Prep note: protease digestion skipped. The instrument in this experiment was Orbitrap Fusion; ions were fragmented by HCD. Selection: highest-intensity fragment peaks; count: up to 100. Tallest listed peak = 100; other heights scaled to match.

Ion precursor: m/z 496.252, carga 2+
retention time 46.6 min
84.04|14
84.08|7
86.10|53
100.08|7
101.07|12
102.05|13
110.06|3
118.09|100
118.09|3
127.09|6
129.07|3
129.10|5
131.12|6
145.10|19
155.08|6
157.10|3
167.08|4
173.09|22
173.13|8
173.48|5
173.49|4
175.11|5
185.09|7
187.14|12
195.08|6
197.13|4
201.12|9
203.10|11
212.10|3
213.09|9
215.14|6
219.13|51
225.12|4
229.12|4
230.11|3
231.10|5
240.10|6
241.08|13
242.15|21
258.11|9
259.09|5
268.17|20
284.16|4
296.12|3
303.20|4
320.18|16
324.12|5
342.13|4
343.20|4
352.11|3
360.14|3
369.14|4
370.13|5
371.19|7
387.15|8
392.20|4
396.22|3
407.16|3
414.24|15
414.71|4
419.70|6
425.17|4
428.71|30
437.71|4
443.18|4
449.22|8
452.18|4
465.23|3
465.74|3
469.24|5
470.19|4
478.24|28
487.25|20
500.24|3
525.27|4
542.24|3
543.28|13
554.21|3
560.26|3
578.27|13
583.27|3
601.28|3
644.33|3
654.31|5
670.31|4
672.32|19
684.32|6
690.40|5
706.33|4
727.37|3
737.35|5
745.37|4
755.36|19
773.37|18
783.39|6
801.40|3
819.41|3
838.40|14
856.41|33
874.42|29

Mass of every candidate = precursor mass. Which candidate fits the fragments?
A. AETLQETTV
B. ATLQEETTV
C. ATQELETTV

Choice B, ATLQEETTV. b and y ions that find a matching peak: 8 for A, 13 for B and 10 for C.

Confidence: 99%
Ions assigned: immonium E-18 (84.04), immonium L/I (86.10), y1-18 (100.08), immonium Q (101.07), immonium E (102.05), y1 (118.09), a2 (145.10), b2-18 (155.08), b2 (173.09), TT-28 internal (175.11), TT-18 internal (185.09), TL-28 internal (187.14), TL-18 internal (197.13), y2-18 (201.12), TT internal (203.10), ET-18 internal (213.09), TL internal (215.14), y2 (219.13), QE-28 internal (230.11), ET internal (231.10), QE-18 internal (240.10), EE-18 internal (241.08), LQ internal (242.15), QE internal (258.11), EE internal (259.09), b3-18 (268.17), y3 (320.18), EET-18 internal (342.13), TLQ internal (343.20), EET internal (360.14), QEE-18 internal (369.14), LQE internal (371.19), QEE internal (387.15), b4-18 (396.22), b4 (414.24), y4 (449.22), precursor-18(2+) (487.25), LQEE internal (500.24), b5-18 (525.27), b5 (543.28), y5-18 (560.26), y5 (578.27), a6 (644.33), b6-18 (654.31), b6 (672.32), y6 (706.33), a7 (745.37), b7-18 (755.36), b7 (773.37), y7-18 (801.40), y7 (819.41), b8-18 (856.41), b8 (874.42)